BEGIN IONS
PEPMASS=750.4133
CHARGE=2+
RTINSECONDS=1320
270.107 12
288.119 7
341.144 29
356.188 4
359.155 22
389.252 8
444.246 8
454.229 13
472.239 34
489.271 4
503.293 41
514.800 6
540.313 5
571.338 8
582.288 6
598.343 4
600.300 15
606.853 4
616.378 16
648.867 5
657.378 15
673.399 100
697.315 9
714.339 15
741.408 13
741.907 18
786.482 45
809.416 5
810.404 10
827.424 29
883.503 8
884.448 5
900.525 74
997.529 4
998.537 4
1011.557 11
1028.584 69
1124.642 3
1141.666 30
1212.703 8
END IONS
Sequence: DATALQNLGINTIR 99%
PTMs: none
Monoisotopic mass: 1498.8104 Da
Error: +1.1 ppm
Bonds covered: 10 of 13
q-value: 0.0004
From protein: 1,3-beta-glucanosyltransferase (DAPK24_041950, A0AAV5R8X0)
Location: 80-93
Precursor neutral mass: 1498.812 Da
Order taken from the database: D1-A2, T12-R14
Annotation:
270.107 → b_3-H2O
288.119 → b_3
341.144 → b_4-H2O
359.155 → b_4
389.252 → y_3
444.246 → a_5
454.229 → b_5-H2O
472.239 → b_5
503.293 → y_4
514.800 → y_9++
571.338 → y_10++
582.288 → b_6-H2O
598.343 → y_11-NH3++
600.300 → b_6
606.853 → y_11++
616.378 → y_5
648.867 → y_12-NH3++
657.378 → y_12++
673.399 → y_6
697.315 → b_7-NH3
714.339 → b_7
741.408 → precursor-H2O++
741.907 → precursor-H2O++ isotope
786.482 → y_7
809.416 → b_8-H2O
810.404 → b_8-NH3
827.424 → b_8
883.503 → y_8-NH3
884.448 → b_9
900.525 → y_8
997.529 → b_10
998.537 → b_10 isotope
1011.557 → y_9-NH3
1028.584 → y_9
1124.642 → y_10-NH3
1141.666 → y_10
1212.703 → y_11

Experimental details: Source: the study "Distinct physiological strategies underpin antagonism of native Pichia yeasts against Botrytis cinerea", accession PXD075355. The study covers Pichia kudriavzevii and Pichia kluyveri. Tryptic peptides (200 ng) separated on nanoElute C18 column with 20-min gradient; timsTOF Pro 2, DDA-PASEF, m/z 100–1700, label-free; identification with PEAKS. Conditions of this sample: material: cells from culture; treatment: mono-culture. Enzyme used for proteolysis: trypsin. Measured on timsTOF Pro.